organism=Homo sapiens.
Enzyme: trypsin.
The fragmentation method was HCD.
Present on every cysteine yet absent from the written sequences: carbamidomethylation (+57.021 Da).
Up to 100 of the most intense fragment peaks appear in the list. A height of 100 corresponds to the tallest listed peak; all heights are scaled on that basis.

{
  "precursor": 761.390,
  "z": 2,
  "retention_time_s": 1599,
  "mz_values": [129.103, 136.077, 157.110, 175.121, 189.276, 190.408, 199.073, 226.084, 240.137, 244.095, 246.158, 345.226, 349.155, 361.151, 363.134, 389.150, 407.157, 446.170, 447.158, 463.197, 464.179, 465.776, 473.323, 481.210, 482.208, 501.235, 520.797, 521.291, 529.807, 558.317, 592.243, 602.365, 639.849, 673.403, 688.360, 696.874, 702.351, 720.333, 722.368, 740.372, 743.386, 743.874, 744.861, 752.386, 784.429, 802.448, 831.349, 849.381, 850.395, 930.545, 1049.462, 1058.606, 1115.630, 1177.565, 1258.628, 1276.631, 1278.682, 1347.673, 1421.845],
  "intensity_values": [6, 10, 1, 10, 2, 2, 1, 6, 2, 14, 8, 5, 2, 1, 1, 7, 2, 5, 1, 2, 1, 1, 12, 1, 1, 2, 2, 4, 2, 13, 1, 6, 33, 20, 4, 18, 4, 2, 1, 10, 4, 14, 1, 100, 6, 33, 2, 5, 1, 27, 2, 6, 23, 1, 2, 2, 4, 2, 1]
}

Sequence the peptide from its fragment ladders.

The precursor sits at m/z 761.390 with charge 2+, so the neutral mass is 1520.765 Da.

y series, C-terminal residue first, counted from water plus a proton (19.018):
y1 175.121: +156.103 = R
y2 246.158: +71.037 = A
y3 345.226: +99.068 = V
y4 473.323: +128.097 = K
y5 602.365: +129.042 = E
y6 673.403: +71.038 = A
y7 802.448: +129.045 = E
y8 930.545: +128.097 = K
y9 1058.606: +128.061 = Q
y10 1115.630: +57.024 = G
y11 1278.682: +163.052 = Y
From the last y ion to the whole peptide (MH+): 243.09 = perhaps D + Q, or E + N, or G + W (order unknown)

With a proton (1.007) as the starting point, the b ladder from the N-terminus reads:
b2 244.095: +243.088 = perhaps D + Q, or E + N, or G + W (order unknown)
b3 407.157: +163.062 = Y
b4 464.179: +57.022 = G
b5 592.243: +128.064 = Q
b6 720.333: +128.090 = K
b7 849.381: +129.048 = E
b9 1049.462: +200.081 = perhaps A + E (order unknown)
b10 1177.565: +128.103 = K
b11 1276.631: +99.066 = V
b12 1347.673: +71.042 = A
From: last b ion; to: whole peptide (MH+ - H2O); difference: 156.09 = R

What the steps support is [243.088 Da]YGQKEAEKVAR; they leave the rest open.

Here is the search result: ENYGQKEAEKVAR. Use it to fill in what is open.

Gap 243.088 -> EN (243.086)
The peptide's calculated mass is 1520.758 Da.

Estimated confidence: near certain, 99%
What each peak is: 175.121 [y1 +R] | 246.158 [y2 +A] | 345.226 [y3 +V] | 473.323 [y4 +K] | 602.365 [y5 +E] | 673.403 [y6 +A] | 802.448 [y7 +E] | 930.545 [y8 +K] | 465.776 [y8^2+] | 1058.606 [y9 +Q] | 529.807 [y9^2+] | 1115.630 [y10 +G] | 558.317 [y10^2+] | 1278.682 [y11 +Y] | 639.849 [y11^2+] | 696.874 [y12^2+ +N] | 244.095 [b2 +EN] | 407.157 [b3 +Y] | 464.179 [b4 +G] | 592.243 [b5 +Q] | 720.333 [b6 +K] | 849.381 [b7 +E] | 1049.462 [b9 +AE] | 1177.565 [b10 +K] | 1276.631 [b11 +V] | 1347.673 [b12 +A] | 157.110 [y1-18] | 784.429 [y7-18] | 520.797 [y9-18^2+] | 521.291 [y9-17^2+] | 688.360 [y12-17^2+] | 226.084 [b2-18] | 389.150 [b3-18] | 446.170 [b4-18] | 447.158 [b4-17] | 1258.628 [b11-18] | 752.386 [precursor-18^2+] | 349.155 [internal YGQ] | 463.197 [internal NYGQ] | 136.077 [Imm-Y]